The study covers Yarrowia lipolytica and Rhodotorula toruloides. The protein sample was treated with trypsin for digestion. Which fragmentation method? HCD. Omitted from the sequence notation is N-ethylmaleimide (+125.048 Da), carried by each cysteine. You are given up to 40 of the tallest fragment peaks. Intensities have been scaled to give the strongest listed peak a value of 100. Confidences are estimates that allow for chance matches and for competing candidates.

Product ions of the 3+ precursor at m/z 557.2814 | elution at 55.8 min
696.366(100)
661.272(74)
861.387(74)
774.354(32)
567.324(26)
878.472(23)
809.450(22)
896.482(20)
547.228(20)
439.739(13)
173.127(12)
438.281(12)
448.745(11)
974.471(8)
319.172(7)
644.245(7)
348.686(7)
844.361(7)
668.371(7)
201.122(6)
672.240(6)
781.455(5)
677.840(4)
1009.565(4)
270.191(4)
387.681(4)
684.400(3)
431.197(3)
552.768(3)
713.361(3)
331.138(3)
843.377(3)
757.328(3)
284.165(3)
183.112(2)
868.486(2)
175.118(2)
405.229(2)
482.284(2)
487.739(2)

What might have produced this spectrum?
RLPAEEISLNCSGR (prob. 99%)

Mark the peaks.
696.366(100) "b6"
661.272(74) "y5"
861.387(74) "y7"
774.354(32) "y6"
567.324(26) "b5"
878.472(23) "b8-H2O"
809.450(22) "b7"
896.482(20) "b8"
547.228(20) "y4"
439.739(13) "b8-H2O^2"
173.127(12) "IS-CO internal"
438.281(12) "b4"
448.745(11) "b8^2"
974.471(8) "y8"
319.172(7) "y3"
644.245(7) "y5-NH3"
348.686(7) "b6^2"
844.361(7) "y7-NH3"
668.371(7) "a6"
201.122(6) "IS internal"
672.240(6) "unknown"
781.455(5) "a7"
677.840(4) "unknown"
1009.565(4) "b9"
270.191(4) "b2"
387.681(4) "y6^2"
684.400(3) "unknown"
431.197(3) "y7^2"
552.768(3) "unknown"
713.361(3) "unknown"
331.138(3) "y5^2"
843.377(3) "y7-H2O"
757.328(3) "y6-NH3"
284.165(3) "b5^2"
183.112(2) "IS-H2O internal"
868.486(2) "a8"
175.118(2) "y1"
405.229(2) "b7^2"
482.284(2) "unknown"
487.739(2) "y8^2"